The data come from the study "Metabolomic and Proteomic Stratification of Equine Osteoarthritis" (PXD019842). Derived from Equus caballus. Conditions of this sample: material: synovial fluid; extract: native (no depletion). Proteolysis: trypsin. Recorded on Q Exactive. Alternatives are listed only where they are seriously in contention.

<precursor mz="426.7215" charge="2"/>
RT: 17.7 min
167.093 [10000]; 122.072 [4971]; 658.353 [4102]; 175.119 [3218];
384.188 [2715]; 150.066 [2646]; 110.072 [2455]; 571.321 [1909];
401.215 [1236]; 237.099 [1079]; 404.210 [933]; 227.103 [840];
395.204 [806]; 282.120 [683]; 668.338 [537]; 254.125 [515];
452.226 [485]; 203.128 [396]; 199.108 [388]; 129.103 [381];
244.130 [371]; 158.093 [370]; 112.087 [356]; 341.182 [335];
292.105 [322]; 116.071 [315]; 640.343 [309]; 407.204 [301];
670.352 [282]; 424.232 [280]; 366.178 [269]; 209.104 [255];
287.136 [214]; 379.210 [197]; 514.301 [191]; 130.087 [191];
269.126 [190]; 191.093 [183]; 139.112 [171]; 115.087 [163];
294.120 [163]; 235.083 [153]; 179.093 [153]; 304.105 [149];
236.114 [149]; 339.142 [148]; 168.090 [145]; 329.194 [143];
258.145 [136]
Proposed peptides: {"H(cam)SGIPER": "50%", "(cam)-HSGIPER": "40%"}
From protein: Immmunoglobulin lambda light chain variable region (IGL, A0A0A1E4U0)
Residues: 73-79
Observed mass: 851.428 Da
Peak assignments for the leading candidate: 175.119 y1 +R; 401.215 y3 +PE; 514.301 y4 +I; 571.321 y5 +G; 658.353 y6 +S; 282.120 b2 +H(cam)S; 339.142 b3 +G; 452.226 b4 +I; 158.093 y1-NH3; 287.136 y2-NH3; 384.188 y3-NH3; 640.343 y6-H2O; 167.093 a1; 254.125 a2; 424.232 a4; 199.108 int PE-CO; 227.103 int PE; 258.145 int SGI; 110.072 imm. H; 112.087 imm. R-NH3